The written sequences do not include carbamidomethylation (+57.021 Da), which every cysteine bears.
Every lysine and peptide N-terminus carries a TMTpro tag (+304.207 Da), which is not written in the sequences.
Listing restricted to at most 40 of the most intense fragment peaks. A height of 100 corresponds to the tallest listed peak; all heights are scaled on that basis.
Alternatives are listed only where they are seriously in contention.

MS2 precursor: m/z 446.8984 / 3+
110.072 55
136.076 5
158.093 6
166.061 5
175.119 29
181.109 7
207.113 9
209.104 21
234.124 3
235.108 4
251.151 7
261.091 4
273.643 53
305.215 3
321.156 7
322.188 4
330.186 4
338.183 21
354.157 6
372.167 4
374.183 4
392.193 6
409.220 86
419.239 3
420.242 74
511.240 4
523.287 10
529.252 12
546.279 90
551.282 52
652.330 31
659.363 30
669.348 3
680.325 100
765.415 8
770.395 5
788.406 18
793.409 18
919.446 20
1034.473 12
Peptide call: DMEIHAYR [confident]
Mods: only the fixed ones
Theoretical neutral mass: 1337.6723 Da
Precursor error: +0.8 ppm
Share of listed intensity explained: 95%
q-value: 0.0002
Protein: Prelamin-A/C (Lmna, P48678)
Protein's organism: Mus musculus
Neutral mass: 1337.673 Da
Assigned peaks:
175.119  y1
338.183  y2
409.220  y3
546.279  y4
273.643  y4(2+)
659.363  y5
330.186  y5(2+)
788.406  y6
919.446  y7
420.242  b1
551.282  b2
680.325  b3
793.409  b4
158.093  y1-NH3
321.156  y2-NH3
392.193  y3-NH3
529.252  y4-NH3
770.395  y6-H2O
523.287  a2
652.330  a3
765.415  a4
181.109  int HA-CO
207.113  int AY-CO
209.104  int HA
235.108  int AY
251.151  int IH
261.091  int ME
322.188  int IHA
372.167  int HAY
110.072  Imm-H
136.076  Imm-Y
305.215  tag ion

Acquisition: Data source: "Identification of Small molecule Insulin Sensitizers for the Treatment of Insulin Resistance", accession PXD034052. In terms of species, the sample is from Mus musculus. Sample conditions: multiplex: pooled TMTpro-16plex channels of mixed experimental conditions. For digestion, trypsin was used. Instrument: Orbitrap Eclipse; fragmentation: HCD.